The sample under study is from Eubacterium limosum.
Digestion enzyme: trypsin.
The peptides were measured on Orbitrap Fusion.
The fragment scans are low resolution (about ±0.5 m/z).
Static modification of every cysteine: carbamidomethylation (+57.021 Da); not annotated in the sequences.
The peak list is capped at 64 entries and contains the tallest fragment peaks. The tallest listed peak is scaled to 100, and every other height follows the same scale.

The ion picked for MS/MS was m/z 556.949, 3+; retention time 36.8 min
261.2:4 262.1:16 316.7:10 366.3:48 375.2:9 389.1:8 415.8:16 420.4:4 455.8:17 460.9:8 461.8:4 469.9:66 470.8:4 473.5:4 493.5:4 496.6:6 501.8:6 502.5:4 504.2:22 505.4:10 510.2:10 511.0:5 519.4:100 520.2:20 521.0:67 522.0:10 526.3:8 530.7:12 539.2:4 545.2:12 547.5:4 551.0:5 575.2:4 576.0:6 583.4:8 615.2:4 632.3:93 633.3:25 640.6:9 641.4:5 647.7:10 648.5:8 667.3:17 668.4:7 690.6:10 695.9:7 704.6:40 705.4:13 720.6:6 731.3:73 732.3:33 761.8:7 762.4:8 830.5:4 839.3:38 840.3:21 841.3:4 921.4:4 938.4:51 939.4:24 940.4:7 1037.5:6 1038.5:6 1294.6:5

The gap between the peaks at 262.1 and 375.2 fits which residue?
Gap 113.1: leucine or isoleucine (L/I), residue mass 113.1.

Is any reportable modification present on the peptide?
Negative.

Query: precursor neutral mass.
The calculation (m/z − 1.00728) × 3 returns 1667.825 Da.

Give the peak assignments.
{"y(2) +DK": 262.1, "y(3) +I": 375.2, "y(4) +E": 504.2, "y(5) +Q": 632.3, "y(5)^2": 316.7, "y(6) +V": 731.3, "y(6)^2": 366.3, "y(7) +V": 830.5, "y(7)^2": 415.8, "y(8)^2 +D": 473.5, "y(9)^2 +G": 501.8, "y(10)^2 +F": 575.2, "y(11)^2 +M": 640.6, "b(2) +FI": 261.2, "b(3) +Q": 389.1, "b(5) +MF": 667.3, "b(7) +GD": 839.3, "b(8) +V": 938.4, "b(8)^2": 469.9, "b(9) +V": 1037.5, "b(9)^2": 519.4, "b(10)^2 +Q": 583.4, "b(11) +E": 1294.6, "b(11)^2": 647.7, "y(5)-17": 615.2, "b(8)-17": 921.4, "b(8)-18^2": 460.9, "b(9)-18^2": 510.2, "b(12)^2 or y(12)^2": 704.6, "y(5) 13C": 633.3, "b(5) 13C": 668.4, "y(6) 13C": 732.3, "b(7) 13C": 840.3, "b(8) 13C": 939.4}

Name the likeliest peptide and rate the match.
FIQMFGDVVQEIDK
Assignment confidence: very high, 99%

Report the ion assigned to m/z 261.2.
The peak at m/z 261.2 is assigned to b(2), which represents the first 2 residues (FI), charge 1+.

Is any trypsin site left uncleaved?
None present.

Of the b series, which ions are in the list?
b2, b3, b5, b7, b8, b9, b10 and b11.

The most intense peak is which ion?
The signal at m/z 519.4 corresponds to b(9)^2, namely the first 9 residues (FIQMFGDVV), charge 2+.